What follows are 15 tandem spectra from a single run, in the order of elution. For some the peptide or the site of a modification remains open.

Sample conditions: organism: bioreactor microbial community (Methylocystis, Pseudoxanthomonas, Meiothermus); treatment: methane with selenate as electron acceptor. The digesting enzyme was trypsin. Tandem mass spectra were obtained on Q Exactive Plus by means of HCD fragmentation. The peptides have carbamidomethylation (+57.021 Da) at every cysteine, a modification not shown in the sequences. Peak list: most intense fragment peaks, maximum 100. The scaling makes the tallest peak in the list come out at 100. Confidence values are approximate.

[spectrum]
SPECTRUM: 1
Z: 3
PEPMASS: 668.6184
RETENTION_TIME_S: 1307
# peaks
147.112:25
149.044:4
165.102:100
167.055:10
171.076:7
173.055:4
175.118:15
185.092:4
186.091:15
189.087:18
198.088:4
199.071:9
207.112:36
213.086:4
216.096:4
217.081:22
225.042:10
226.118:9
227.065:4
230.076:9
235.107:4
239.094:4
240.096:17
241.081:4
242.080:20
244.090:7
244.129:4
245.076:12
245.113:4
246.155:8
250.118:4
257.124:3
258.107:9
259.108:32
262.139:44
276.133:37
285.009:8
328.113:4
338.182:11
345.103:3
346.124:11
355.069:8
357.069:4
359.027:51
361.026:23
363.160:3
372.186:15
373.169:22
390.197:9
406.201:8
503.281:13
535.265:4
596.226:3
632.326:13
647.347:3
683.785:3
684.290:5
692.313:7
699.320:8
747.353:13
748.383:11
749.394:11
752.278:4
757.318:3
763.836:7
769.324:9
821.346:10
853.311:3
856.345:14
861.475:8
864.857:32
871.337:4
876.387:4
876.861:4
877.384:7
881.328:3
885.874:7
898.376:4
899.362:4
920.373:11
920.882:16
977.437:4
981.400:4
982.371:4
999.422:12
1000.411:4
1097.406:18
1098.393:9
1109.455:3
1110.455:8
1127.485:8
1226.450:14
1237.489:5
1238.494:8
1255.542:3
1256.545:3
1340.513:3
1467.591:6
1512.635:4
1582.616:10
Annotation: 147.112 y1 | 262.139 y2 | 390.197 y3 | 503.281 y4 | 632.326 y5 | 747.353 y6 | 898.376 y7 | 999.422 y8 | 1127.485 y9 | 1255.542 y10 | 692.313 y11^2 | 1512.635 y12 | 821.346 y13^2 | 864.857 y14^2 | 276.133 b2 | 363.160 b3 | 244.129 y2-18 | 245.113 y2-17 | 372.186 y3-18 | 373.169 y3-17 | 981.400 y8-18 | 1109.455 y9-18 | 1110.455 y9-17 | 1238.494 y10-17 | 683.785 y11-17^2 | 856.345 y14-17^2 | 920.373 y15-17^2 | 259.108 b2-17 | 328.113 internal SEE-18 | 346.124 internal SEE | 684.290 y11-17^2 13C | 920.882 y15-17^2 13C | 1256.545 y10 13C
Peptide: FQSEEQQQTEDELQDK with a sodium ion in place of a proton (+21.982 Da); the site is not settled
Probability correct: 0.90

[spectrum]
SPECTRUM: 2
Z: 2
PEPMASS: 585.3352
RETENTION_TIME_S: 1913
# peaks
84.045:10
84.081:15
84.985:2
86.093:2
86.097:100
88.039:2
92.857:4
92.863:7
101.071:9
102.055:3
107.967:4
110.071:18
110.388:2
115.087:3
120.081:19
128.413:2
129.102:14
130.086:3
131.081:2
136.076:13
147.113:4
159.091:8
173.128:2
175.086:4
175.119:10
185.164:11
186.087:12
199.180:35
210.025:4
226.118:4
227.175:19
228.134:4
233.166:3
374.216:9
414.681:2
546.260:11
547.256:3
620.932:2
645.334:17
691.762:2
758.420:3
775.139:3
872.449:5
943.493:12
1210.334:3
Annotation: 175.119 y1 | 374.216 y3 | 546.260 y5 | 645.334 y6 | 758.420 y7 | 872.449 y8 | 943.493 y9 | 227.175 b2 | 199.180 a2 | 186.087 internal AN | 228.134 internal NL | 84.045 imm. Q-17 | 86.097 imm. L/I | 101.071 imm. Q
Peptide: LLANLVGN(+0.98)AQR
Probability correct: 0.95
Modified residues: deamidation on N8
Backbone bonds with an ion: 7 of 10

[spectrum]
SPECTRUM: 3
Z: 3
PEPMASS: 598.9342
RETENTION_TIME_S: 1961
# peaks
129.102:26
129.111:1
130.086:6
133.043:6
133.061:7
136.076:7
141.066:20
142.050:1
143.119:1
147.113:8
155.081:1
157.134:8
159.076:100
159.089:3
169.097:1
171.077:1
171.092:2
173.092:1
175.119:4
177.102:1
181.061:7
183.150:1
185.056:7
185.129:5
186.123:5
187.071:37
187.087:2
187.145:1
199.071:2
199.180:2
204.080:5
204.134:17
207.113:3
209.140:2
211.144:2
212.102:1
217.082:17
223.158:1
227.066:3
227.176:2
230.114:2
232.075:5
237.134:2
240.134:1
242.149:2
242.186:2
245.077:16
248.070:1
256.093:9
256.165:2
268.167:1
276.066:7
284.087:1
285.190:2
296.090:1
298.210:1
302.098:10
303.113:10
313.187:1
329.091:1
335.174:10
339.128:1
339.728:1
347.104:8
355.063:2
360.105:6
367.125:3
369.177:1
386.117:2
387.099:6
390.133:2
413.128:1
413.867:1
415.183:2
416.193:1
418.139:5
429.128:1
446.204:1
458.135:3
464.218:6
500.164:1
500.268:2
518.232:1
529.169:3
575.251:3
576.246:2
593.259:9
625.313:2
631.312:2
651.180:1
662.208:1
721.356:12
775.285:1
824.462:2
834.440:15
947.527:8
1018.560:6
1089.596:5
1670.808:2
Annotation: -
Peptide: none found

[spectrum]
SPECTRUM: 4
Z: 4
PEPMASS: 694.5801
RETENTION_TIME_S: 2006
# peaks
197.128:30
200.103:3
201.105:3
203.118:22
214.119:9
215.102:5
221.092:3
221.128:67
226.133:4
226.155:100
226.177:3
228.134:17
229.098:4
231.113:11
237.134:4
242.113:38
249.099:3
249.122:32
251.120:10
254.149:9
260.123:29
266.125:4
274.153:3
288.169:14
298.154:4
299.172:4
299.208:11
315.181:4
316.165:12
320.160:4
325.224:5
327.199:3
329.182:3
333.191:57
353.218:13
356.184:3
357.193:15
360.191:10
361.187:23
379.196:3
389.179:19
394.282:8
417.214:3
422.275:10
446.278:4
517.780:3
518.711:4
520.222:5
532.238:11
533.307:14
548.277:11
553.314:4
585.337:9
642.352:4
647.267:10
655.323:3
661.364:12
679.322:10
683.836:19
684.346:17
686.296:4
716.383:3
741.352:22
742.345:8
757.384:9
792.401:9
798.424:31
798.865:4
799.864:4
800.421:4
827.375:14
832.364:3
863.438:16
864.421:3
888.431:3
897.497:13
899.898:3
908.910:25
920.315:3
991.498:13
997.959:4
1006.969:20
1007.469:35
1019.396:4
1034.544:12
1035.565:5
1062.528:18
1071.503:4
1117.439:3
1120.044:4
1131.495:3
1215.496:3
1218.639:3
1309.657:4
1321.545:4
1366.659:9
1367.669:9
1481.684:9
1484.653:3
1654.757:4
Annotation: 333.191 y2 | 446.278 y3 | 533.307 y4 | 661.364 y5 | 798.424 y6 | 897.497 y7 | 1034.544 y8 | 517.780 y8^2 | 1309.657 y11 | 655.323 y11^2 | 1366.659 y12 | 683.836 y12^2 | 1481.684 y13 | 741.352 y13^2 | 798.865 y14^2 | 827.375 y15^2 | 1006.969 y18^2 | 260.123 b3 | 315.181 y2-18 | 316.165 y2-17 | 997.959 y18-18^2 | 242.113 b3-18 | 389.179 b4-18 | 520.222 b5-18 | 320.160 internal ATF | 329.182 internal QSI | 357.193 internal MPK | 360.191 internal P(+15.99)VF | 417.214 internal P(+15.99)VFG | 532.238 internal P(+15.99)VFGD | 585.337 internal PKP(+15.99)VF | 647.267 internal P(+15.99)VFGDN(+0.98) | 1007.469 y18^2 13C | 1367.669 y12 13C
Peptide: SATFMPKP(+15.99)VFGDN(+0.98)GSGMHVHQSIWK
Probability correct: 0.80
Lower-ranked matches: SATFM(+15.99)PKPVFGDN(+0.98)GSGMHVHQSIWK 0.10; SATFMP(+15.99)KPVFGDN(+0.98)GSGMHVHQSIWK 0.05

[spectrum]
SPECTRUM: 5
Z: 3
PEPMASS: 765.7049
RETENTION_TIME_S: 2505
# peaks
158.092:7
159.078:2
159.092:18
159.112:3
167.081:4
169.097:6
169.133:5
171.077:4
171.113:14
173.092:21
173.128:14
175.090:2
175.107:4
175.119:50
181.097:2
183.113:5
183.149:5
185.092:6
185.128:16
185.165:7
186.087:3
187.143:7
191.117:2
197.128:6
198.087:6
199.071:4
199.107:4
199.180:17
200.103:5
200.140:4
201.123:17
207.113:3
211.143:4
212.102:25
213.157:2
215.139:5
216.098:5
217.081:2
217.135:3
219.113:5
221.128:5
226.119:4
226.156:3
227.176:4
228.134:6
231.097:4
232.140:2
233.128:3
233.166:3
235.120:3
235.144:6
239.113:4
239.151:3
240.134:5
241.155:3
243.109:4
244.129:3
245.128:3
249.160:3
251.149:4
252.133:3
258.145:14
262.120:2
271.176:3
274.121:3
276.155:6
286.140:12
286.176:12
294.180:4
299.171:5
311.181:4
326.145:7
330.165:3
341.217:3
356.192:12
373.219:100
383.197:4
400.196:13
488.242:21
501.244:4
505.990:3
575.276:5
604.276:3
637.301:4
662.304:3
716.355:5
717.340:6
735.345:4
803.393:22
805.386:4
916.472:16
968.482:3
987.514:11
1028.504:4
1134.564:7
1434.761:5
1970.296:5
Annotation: 175.119 y1 | 373.219 y3 | 488.242 y4 | 575.276 y5 | 803.393 y7 | 916.472 y8 | 987.514 y9 | 1134.564 y10 | 400.196 b3 | 501.244 b4 | 735.345 b6 | 158.092 y1-17 | 356.192 y3-17 | 245.128 b2-18 | 717.340 b6-18 | 235.144 a2 | 326.145 internal HTS
Peptide: YVHTSFPNNTFALDLSDPTR
Probability correct: 0.99
Modified residues: none
Backbone bonds with an ion: 11 of 19

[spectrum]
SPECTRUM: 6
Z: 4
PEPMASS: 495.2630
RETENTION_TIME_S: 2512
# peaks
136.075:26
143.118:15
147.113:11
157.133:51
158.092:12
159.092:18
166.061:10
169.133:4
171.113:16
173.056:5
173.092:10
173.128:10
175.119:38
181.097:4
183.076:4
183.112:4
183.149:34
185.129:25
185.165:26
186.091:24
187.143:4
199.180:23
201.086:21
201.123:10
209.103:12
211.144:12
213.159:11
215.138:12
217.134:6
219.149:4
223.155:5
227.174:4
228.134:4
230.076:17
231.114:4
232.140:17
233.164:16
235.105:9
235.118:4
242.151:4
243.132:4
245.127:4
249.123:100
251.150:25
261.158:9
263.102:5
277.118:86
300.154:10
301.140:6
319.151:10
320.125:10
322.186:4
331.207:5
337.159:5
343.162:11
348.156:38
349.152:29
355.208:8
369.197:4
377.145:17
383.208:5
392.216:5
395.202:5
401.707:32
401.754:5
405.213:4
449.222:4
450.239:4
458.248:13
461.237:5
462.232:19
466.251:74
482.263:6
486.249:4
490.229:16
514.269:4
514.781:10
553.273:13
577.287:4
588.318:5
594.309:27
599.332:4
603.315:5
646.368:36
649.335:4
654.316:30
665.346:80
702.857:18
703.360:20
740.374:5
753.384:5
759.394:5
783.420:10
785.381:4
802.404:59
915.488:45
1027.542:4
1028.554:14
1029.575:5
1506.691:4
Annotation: -
Peptide: no reliable match

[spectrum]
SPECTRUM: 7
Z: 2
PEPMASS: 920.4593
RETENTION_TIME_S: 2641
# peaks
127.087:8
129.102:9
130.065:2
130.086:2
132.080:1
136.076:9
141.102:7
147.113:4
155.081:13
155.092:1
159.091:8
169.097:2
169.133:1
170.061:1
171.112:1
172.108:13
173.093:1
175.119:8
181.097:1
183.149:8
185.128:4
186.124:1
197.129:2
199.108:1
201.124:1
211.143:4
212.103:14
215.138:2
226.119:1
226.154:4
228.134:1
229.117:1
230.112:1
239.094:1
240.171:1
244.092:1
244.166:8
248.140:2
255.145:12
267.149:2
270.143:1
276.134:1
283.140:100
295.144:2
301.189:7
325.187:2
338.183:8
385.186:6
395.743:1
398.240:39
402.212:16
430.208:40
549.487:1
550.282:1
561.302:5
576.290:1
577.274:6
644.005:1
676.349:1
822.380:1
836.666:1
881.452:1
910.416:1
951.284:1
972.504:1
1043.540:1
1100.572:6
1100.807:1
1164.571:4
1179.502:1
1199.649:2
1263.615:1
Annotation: 147.113 y1 | 244.166 y2 | 301.189 y3 | 398.240 y4 | 561.302 y5 | 822.380 y7 | 1164.571 y11 | 155.081 b2 | 283.140 b3 | 430.208 b4 | 577.274 b5 | 676.349 b6 | 129.102 y1-18 | 130.086 y1-17 | 226.154 y2-18 | 1100.572 y11-64 | 1199.649 y12-64 | 127.087 a2 | 255.145 a3 | 402.212 a4 | 173.093 internal AT | 197.129 internal TL-18 | 212.103 internal GAT-18 | 215.138 internal TL | 228.134 internal LN | 230.112 internal GAT | 248.140 internal QF-28 | 267.149 internal FF-28 | 276.134 internal QF | 295.144 internal FF | 136.076 imm. Y
Peptide: (+26.02)-AGQFFVGATLNM(+15.99)YPGPK
Probability correct: 0.90
Modified residues: an acetaldehyde adduct on the N-terminus and oxidation on M12
Backbone bonds with an ion: 11 of 16

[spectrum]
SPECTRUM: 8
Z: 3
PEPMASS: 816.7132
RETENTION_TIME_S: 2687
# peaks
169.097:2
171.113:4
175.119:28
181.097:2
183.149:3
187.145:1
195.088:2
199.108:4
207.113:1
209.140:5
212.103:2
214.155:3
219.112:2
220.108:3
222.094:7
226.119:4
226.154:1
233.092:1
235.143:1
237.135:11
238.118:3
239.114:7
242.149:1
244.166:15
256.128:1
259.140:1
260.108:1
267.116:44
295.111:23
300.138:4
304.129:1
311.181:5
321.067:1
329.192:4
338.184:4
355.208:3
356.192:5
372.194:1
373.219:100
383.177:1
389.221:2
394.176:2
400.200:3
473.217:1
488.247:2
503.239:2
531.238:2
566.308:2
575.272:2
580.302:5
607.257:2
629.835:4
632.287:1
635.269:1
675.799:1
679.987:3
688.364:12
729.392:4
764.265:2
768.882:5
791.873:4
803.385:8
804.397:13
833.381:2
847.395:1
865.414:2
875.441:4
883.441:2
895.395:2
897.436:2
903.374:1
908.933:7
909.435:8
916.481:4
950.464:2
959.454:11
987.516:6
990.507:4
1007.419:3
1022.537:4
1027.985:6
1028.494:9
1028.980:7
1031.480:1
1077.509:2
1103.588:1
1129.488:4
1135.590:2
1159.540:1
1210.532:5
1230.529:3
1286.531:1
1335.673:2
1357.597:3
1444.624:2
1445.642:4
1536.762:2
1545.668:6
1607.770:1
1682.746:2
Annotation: -
Peptide: no confident match

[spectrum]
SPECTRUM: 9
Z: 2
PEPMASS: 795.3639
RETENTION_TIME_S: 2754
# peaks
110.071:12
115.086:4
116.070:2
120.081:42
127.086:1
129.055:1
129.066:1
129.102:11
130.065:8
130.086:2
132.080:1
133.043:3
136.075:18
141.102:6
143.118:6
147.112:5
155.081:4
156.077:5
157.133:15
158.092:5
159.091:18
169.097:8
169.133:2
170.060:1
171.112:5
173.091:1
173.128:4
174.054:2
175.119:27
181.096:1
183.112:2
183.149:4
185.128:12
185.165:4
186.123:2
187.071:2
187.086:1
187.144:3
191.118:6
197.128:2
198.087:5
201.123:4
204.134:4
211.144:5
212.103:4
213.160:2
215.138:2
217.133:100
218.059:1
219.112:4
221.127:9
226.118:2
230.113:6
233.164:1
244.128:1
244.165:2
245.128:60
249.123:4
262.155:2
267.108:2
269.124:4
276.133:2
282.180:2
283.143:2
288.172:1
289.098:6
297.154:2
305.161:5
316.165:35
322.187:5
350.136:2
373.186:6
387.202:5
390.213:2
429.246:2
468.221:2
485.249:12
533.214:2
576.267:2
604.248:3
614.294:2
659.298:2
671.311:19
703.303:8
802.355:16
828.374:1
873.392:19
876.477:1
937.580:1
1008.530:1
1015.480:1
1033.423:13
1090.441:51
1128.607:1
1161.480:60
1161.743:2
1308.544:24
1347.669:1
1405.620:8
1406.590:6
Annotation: 175.119 y1 | 322.187 y2 | 485.249 y3 | 614.294 y4 | 671.311 y5 | 802.355 y6 | 873.392 y7 | 1033.423 y8 | 1090.441 y9 | 1161.480 y10 | 1308.544 y11 | 703.303 y12^2 | 185.128 b2 | 282.180 b3 | 429.246 b4 | 158.092 y1-17 | 305.161 y2-17 | 468.221 y3-17 | 157.133 a2 | 129.066 internal AG | 141.102 internal AP-28 | 169.097 internal AP | 187.071 internal GE | 191.118 internal FA-28 | 217.133 internal PF-28 | 218.059 internal GC | 219.112 internal FA | 245.128 internal PF | 276.133 internal FAG | 289.098 internal AGC | 316.165 internal APF | 350.136 internal GEY | 373.186 internal PFAG | 387.202 internal APFA | 533.214 internal PFAGC | 120.081 imm. F | 133.043 imm. C(cam) | 136.075 imm. Y
Peptide: LAPFAGCAMGEYFR
Probability correct: 0.99
Modified residues: only the fixed ones
Backbone bonds with an ion: 12 of 13

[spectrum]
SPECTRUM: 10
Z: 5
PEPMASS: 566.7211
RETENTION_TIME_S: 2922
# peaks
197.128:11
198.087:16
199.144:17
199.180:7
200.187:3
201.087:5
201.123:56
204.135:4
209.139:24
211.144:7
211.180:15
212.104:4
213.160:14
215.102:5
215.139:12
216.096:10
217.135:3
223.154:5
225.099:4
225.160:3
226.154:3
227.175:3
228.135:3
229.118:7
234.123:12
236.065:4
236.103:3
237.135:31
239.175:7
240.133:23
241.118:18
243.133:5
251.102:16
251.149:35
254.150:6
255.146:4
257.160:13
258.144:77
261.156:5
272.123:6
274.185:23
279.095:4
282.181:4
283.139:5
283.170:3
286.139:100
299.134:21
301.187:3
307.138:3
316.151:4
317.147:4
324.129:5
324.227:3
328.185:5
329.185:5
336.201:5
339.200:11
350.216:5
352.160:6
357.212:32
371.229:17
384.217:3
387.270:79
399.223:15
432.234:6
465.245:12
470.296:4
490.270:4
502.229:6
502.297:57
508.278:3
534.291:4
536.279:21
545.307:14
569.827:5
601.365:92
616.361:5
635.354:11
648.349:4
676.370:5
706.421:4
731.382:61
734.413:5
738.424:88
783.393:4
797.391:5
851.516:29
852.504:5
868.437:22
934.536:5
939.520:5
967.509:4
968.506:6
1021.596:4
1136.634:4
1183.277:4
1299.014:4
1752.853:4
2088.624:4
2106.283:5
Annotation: 274.185 y2 | 387.270 y3 | 502.297 y4 | 601.365 y5 | 301.187 y5^2 | 738.424 y6 | 851.516 y7 | 1136.634 y10 | 432.234 b3 | 616.361 b5 | 731.382 b6 | 868.437 b7 | 967.509 b8 | 257.160 y2-17 | 198.087 internal GAS-18 | 216.096 internal GAS | 240.133 internal VTG-18 | 258.144 internal VTG | 272.123 internal VN(+0.98)G | 286.139 internal N(+0.98)GL | 317.147 internal TGAS | 324.129 internal ADH | 328.185 internal LVN(+0.98) | 336.201 internal HVV | 350.216 internal LHV | 352.160 internal DHV | 357.212 internal VVTG | 371.229 internal ASLV | 399.223 internal N(+0.98)GLL | 465.245 internal LHVD
Peptide: RFQLADHVVVTGASLVN(+0.98)GLLHVDLVR
Probability correct: 0.90
Modified residues: deamidation on N17
Backbone bonds with an ion: 12 of 25

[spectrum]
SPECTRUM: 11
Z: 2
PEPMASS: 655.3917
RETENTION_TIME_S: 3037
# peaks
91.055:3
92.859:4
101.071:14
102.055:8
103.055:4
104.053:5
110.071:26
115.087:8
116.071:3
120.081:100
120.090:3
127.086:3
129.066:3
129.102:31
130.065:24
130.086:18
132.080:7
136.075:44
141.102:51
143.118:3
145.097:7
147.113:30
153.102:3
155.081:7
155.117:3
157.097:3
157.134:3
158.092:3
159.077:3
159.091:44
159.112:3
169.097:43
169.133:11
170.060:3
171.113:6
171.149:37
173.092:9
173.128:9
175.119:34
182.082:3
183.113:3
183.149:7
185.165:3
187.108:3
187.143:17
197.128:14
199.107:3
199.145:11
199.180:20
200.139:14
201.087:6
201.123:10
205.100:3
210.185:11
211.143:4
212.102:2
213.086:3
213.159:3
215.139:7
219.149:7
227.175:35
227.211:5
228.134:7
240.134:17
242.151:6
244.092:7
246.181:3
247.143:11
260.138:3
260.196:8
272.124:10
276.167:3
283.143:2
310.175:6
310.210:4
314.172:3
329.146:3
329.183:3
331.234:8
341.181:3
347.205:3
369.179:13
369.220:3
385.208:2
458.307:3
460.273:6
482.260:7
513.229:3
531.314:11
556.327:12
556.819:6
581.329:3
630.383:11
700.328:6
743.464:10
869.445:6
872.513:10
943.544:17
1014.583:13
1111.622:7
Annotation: -
Peptide: no confident match

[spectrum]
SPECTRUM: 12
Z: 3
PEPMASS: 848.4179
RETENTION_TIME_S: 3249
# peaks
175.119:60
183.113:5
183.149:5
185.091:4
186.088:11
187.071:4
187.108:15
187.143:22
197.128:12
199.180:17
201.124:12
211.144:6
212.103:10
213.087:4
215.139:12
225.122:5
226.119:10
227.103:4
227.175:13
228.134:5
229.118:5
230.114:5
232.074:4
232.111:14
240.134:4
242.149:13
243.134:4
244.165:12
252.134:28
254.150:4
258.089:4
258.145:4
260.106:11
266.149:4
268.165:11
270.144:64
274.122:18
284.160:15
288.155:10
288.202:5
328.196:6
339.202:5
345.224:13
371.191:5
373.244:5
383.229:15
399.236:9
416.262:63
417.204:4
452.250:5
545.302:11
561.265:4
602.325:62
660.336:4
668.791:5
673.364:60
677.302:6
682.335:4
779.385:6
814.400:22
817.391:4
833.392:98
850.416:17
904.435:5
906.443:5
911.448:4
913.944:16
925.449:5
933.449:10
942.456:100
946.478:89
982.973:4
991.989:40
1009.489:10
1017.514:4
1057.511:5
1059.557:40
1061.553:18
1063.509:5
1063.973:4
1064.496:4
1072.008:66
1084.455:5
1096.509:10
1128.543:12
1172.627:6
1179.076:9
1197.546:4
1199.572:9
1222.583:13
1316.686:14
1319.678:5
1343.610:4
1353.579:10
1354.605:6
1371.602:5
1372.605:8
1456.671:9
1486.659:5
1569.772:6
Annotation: -
Peptide: unknown

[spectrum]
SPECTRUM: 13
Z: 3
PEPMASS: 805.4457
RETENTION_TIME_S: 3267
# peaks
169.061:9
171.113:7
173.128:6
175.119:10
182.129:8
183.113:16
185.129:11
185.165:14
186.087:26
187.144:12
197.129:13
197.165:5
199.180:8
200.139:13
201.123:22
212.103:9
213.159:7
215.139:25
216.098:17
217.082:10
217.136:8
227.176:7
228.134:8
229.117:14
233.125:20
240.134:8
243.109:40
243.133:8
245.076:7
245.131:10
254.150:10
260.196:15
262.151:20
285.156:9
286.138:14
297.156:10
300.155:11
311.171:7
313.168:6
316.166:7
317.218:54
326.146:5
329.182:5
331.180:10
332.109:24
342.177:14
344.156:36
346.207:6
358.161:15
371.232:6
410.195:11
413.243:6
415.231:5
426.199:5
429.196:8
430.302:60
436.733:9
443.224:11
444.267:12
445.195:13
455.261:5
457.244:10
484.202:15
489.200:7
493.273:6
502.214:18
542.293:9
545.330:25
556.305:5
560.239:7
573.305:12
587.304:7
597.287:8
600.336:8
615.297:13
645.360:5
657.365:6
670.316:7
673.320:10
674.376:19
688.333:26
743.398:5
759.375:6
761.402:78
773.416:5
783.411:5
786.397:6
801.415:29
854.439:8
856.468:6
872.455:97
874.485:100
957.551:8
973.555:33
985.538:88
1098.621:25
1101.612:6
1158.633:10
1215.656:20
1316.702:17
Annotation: 260.196 y2 | 317.218 y3 | 430.302 y4 | 545.330 y5 | 674.376 y6 | 200.139 b2 | 331.180 b3 | 444.267 b4 | 573.305 b5 | 688.333 b6 | 801.415 b7 | 872.455 b8 | 436.733 b8^2 | 985.538 b9 | 493.273 b9^2 | 1098.621 b10 | 600.336 b11^2 | 657.365 b13^2 | 182.129 b2-18 | 183.113 b2-17 | 313.168 b3-18 | 670.316 b6-18 | 783.411 b7-18 | 854.439 b8-18 | 216.098 internal TGG | 286.138 internal DLG | 300.155 internal DIA | 316.166 internal AML | 329.182 internal LTGG | 358.161 internal LED | 429.196 internal EDIA | 489.200 internal MLED
Peptide: KAMLEDIAILTGGELIAEDLGIK picked at isotope +1
Probability correct: 0.99
Modified residues: none
Backbone bonds with an ion: 16 of 22

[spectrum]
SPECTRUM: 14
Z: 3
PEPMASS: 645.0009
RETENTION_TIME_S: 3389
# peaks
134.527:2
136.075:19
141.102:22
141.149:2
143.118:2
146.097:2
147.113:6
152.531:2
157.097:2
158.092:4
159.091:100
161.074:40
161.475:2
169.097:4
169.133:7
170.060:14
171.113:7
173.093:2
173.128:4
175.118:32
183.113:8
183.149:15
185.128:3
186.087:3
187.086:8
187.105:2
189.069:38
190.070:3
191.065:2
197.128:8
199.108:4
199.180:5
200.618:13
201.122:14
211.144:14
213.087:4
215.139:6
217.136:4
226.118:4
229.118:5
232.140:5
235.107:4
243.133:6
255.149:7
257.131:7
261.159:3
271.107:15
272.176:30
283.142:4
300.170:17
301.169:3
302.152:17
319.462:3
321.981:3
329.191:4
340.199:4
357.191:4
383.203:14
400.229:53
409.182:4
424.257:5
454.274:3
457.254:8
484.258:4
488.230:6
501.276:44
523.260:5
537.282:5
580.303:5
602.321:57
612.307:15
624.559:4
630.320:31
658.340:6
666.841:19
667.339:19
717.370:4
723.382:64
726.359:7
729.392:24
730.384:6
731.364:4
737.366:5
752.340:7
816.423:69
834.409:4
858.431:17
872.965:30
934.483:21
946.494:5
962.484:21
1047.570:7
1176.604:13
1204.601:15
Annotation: 175.118 y1 | 232.140 y2 | 400.229 y4 | 200.618 y4^2 | 501.276 y5 | 630.320 y6 | 729.392 y7 | 858.431 y8 | 666.841 y12^2 | 723.382 y13^2 | 816.423 y14^2 | 872.965 y15^2 | 189.069 b2 | 302.152 b3 | 488.230 b4 | 752.340 b6 | 962.484 b8 | 1204.601 b10 | 158.092 y1-17 | 383.203 y4-17 | 612.307 y6-18 | 161.074 a2 | 934.483 a8 | 1176.604 a10 | 141.102 internal PA-28 | 169.097 internal PA | 171.113 internal TP-28 | 183.149 internal PL-28 | 199.108 internal TP | 201.122 internal EV-28 | 211.144 internal PL | 215.139 internal IE-28 | 226.118 internal PAG | 229.118 internal EV | 243.133 internal IE | 272.176 internal LW-28 | 300.170 internal LW | 159.091 imm. W | 190.070 b2 13C | 667.339 y12^2 13C
Peptide: GMLWLEPLIEVETPAGR, carrying a sodium ion in place of a proton (+21.982 Da) at an undetermined site
Probability correct: 0.90

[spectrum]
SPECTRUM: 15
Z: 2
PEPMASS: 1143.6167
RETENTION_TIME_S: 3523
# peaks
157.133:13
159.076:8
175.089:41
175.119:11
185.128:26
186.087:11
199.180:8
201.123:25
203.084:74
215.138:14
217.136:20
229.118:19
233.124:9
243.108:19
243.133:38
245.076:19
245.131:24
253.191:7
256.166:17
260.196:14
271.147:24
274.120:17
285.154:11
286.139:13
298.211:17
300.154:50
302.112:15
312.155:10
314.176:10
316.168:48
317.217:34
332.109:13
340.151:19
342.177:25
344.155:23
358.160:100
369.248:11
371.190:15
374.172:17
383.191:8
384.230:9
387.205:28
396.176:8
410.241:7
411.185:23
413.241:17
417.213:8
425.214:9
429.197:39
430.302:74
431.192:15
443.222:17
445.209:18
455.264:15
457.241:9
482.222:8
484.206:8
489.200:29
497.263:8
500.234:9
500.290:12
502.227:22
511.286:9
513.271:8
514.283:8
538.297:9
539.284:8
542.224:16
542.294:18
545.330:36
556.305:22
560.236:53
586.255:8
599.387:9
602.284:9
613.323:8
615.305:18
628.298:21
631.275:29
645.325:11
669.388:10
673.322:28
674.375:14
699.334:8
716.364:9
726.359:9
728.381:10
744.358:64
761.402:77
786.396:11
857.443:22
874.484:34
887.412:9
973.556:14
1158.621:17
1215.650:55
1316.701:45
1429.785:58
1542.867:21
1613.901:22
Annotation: 260.196 y2 | 317.217 y3 | 430.302 y4 | 545.330 y5 | 674.375 y6 | 203.084 b2 | 316.168 b3 | 445.209 b4 | 560.236 b5 | 673.322 b6 | 744.358 b7 | 857.443 b8 | 728.381 y7-17 | 542.224 b5-18 | 175.089 a2 | 417.213 a4 | 645.325 a6 | 716.364 a7 | 286.139 internal DLG | 298.211 internal IAI | 300.154 internal DIA | 340.151 internal LED-18 | 358.160 internal LED | 374.172 internal MLE | 413.241 internal DIAI | 429.197 internal EDIA | 489.200 internal MLED
Peptide: AMLEDIAILTGGELIAEDLGIK picked at isotope +1
Probability correct: 0.99
Modified residues: none
Backbone bonds with an ion: 12 of 21